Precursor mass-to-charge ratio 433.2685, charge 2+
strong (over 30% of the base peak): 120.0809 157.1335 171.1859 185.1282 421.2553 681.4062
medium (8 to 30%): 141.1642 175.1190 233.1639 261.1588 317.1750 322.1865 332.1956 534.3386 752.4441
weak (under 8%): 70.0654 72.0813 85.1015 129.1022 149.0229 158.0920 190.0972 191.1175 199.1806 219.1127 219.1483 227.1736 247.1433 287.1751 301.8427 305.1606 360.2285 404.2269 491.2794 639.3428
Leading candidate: LAFIVFR
Confidence: near certain, 99%
Alternatives: n/a
Elemental formula: C44H68N10O8 | Precursor error: +0.3 ppm | Cleavages seen: 6 of 6 | Protein: aspartate--tRNA ligase (SMACR_03897, A0A8S8ZSB5) | Taxon: Sordaria macrospora | Measured neutral mass: 864.522 Da | Order not shown by the fragments: none
Peak identities: 120.0809 = imm F, 421.2553 = y3, 681.4062 = y5, 157.1335 = a2, 185.1282 = b2, 534.3386 = y4, 233.1639 = internal-FI-28, 752.4441 = y6, 175.1190 = y1, 261.1588 = internal-FI, 322.1865 = y2, 332.1956 = b3, 305.1606 = y2-17, 219.1483 = internal-VF-28, 191.1175 = internal-AF-28, 72.0813 = imm V, 404.2269 = y3-17, 247.1433 = internal-VF, 219.1127 = internal-AF, 158.0920 = y1-17, 360.2285 = internal-FIV

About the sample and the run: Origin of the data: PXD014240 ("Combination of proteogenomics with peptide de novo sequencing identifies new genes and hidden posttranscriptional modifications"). Sample origin: Sordaria macrospora. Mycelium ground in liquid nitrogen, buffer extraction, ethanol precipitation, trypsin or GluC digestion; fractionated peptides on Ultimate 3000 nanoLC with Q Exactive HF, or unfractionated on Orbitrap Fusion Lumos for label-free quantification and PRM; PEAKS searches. Sample conditions: strain: R19027 (wild type); genotype: wild type; genome: PRJNA391581; material: mycelium; time: 7 days; medium: BMM liquid medium; method: trypsin digestion, pH 8. The proteins were cleaved with trypsin.